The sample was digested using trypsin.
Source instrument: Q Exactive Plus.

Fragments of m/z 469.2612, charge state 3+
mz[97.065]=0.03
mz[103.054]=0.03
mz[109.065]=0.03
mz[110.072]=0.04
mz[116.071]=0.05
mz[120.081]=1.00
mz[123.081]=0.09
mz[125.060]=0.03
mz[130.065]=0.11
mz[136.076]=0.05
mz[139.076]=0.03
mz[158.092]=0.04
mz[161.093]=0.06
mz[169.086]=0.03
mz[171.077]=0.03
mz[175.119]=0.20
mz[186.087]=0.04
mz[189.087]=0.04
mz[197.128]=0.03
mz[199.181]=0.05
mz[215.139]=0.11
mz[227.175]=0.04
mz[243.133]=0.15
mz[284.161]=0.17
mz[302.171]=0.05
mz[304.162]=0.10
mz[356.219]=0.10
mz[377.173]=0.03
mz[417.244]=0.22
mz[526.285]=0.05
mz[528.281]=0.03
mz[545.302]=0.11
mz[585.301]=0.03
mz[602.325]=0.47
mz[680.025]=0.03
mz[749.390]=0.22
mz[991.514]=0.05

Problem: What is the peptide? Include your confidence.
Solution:
  STLLELFGQIER	secure, 99%

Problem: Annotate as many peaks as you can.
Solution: 120.081: imm(F) | 602.325: y5 | 417.244: y3 | 749.390: y6 | 175.119: y1 | 284.161: b3-18 | 243.133: internal LE | 215.139: internal TL | 545.302: y4 | 304.162: y2 | 356.219: internal LLE | 161.093: a2 | 991.514: y8 | 526.285: b5-18 | 302.171: b3 | 199.181: internal LL-28 | 189.087: b2 | 186.087: internal GQ | 227.175: internal LL | 158.092: y1-17 | 585.301: y5-17 | 528.281: y4-17 | 171.077: b2-18 | 197.128: internal TL-18